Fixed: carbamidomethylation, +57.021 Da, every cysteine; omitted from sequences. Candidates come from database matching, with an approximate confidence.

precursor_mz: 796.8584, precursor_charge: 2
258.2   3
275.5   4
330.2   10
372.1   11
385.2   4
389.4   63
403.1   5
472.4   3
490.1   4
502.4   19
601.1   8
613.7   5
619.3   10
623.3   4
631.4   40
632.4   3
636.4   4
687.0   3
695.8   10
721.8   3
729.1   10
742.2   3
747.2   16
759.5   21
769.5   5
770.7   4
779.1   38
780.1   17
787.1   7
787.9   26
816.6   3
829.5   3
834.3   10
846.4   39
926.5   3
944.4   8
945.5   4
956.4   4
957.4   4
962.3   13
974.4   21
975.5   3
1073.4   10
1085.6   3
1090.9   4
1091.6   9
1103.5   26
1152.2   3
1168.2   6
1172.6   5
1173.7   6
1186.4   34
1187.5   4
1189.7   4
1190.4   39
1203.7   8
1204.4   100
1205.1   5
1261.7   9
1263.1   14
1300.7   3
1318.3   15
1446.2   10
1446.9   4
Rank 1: DSEASEQSQEINQK [firm]
Mods: none
Formula: C62H101N19O30
Theoretical neutral mass: 1591.6962 Da
Mass error: +3.8 ppm
Neutral mass: 1591.702 Da
Order taken from the database: D1-S2, Q13-K14
What each peak is:
258.2,y2-NH3
372.1,y3-NH3
385.2,b4-H2O
389.4,y3
403.1,b4
490.1,b5
502.4,y4
601.1,b6-H2O
619.3,b6
631.4,y5 or y11²⁺
695.8,y12²⁺
729.1,b7-H2O
747.2,b7
759.5,y6
787.9,parent-H2O²⁺
834.3,b8
846.4,y7
944.4,b9-H2O
945.5,b9-H2O iso1
956.4,y8-H2O
957.4,y8-NH3
962.3,b9
974.4,y8
975.5,y8 iso1
1073.4,b10-H2O
1085.6,y9-H2O
1091.6,b10
1103.5,y9
1172.6,y10-H2O
1186.4,b11-H2O
1190.4,y10
1204.4,b11
1261.7,y11
1318.3,b12

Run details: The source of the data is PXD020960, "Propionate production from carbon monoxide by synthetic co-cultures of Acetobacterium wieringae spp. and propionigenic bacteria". The study's record names Acetobacterium wieringae and Anaerotignum neopropionicum DSM 3847. Protease for the digest: trypsin. How were the spectra acquired? On LTQ Orbitrap, using CID. MS2 resolution: low (0.5 m/z tolerance).